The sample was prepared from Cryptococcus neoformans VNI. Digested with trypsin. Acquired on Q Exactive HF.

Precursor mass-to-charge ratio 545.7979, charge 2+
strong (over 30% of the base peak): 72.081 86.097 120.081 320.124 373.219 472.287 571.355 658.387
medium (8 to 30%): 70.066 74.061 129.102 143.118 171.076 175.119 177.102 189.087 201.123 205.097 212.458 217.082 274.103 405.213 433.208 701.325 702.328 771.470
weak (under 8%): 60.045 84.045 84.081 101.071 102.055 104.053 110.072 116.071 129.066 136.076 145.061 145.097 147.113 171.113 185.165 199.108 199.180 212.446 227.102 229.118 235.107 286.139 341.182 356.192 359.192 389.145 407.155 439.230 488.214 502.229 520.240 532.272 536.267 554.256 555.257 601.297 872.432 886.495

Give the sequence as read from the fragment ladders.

Precursor record: m/z 545.7979 | charge 2+ | neutral mass 1089.581 Da.

y series (read from the C-terminus; start 19.018, water plus a proton):
y1 175.119: +156.101 = R
y3 373.219: +198.100 = possibly P + T
y4 472.287: +99.068 = V
y5 571.355: +99.068 = V
y6 658.387: +87.032 = S
y7 771.470: +113.083 = L/I
y8 886.495: +115.025 = D
Last y ion to whole peptide (MH+): 204.09 = possibly F + G

Beginning at a proton (1.007), read the b ions from the N-terminus:
b2 205.097: +204.090 = possibly F + G
b3 320.124: +115.027 = D
b4 433.208: +113.084 = L/I
b5 520.240: +87.032 = S

Result: {204.090}DLSVV{198.100}R, incomplete where a mass is shown. Each L may be isoleucine.

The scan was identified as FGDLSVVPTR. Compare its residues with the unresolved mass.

FG accounts for the 204.090 gap (calc. 204.090).
PT accounts for the 198.100 gap (calc. 198.100).
Its calculated mass is 1089.582 Da, and the precursor gives 1089.581.

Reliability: 0.99
Ions assigned: y1 at 175.119, y3 at 373.219, y4 at 472.287, y5 at 571.355, y6 at 658.387, y7 at 771.470, y8 at 886.495, b2 at 205.097, b3 at 320.124, b4 at 433.208, b5 at 520.240, y3-NH3 at 356.192, b5-H2O at 502.229, b6-H2O at 601.297, a2 at 177.102, a4 at 405.213, PT-CO internal at 171.113, PT internal at 199.108, LS internal at 201.123, DL internal at 229.118, GDL internal at 286.139, immonium S at 60.045, immonium P at 70.066, immonium V at 72.081, immonium T at 74.061, immonium L/I at 86.097, immonium F at 120.081
Looks chimeric with: TDGLFDYTR/2 at m/z 544.26, with b2 at 217.082, b3 at 274.103, y3 at 439.230, y4 at 554.256, y5 at 701.325